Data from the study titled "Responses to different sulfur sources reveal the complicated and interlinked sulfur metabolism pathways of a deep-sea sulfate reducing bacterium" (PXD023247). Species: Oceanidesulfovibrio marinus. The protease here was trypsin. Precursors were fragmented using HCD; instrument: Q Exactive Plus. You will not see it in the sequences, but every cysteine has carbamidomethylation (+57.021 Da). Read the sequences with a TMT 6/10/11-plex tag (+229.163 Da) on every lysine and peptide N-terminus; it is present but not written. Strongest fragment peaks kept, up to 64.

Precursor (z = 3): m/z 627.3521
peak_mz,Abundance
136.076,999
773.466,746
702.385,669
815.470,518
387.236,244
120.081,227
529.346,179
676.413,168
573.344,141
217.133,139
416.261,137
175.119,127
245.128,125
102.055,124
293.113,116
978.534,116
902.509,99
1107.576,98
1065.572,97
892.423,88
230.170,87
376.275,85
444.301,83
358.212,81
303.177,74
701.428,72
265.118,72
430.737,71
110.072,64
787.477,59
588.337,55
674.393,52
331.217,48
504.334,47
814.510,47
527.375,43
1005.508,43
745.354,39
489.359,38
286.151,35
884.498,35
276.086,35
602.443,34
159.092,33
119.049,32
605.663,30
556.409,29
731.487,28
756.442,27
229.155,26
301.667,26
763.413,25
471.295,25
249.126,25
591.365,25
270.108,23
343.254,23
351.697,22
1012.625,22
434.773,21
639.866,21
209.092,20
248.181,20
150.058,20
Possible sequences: {"TIEEIYEPFLIQR": 0.99}
Bond coverage: 12 of 12
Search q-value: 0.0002
From protein: Holliday junction branch migration complex subunit RuvB (ruvB, A0A6P1ZI36)
Residues: 284-296
Species: Oceanidesulfovibrio marinus
Fragment annotation: 102.055 imm. E; 120.081 imm. F; 136.076 imm. Y; 175.119 y1; 217.133 int(PF-CO); 230.170 cleaved tag; 245.128 int(PF); 265.118 int(YE-CO); 286.151 y2-NH3; 293.113 int(YE); 303.177 y2; 331.217 b1; 358.212 int(PFL); 387.236 y6(2+); 416.261 y3; 444.301 b2; 471.295 int(PFLI); 529.346 y4; 573.344 b3; 674.393 a4; 676.413 y5; 702.385 b4; 756.442 y6-NH3; 773.466 y6; 787.477 a5; 815.470 b5; 884.498 y7-H2O; 902.509 y7; 978.534 b6; 1065.572 y8; 1107.576 b7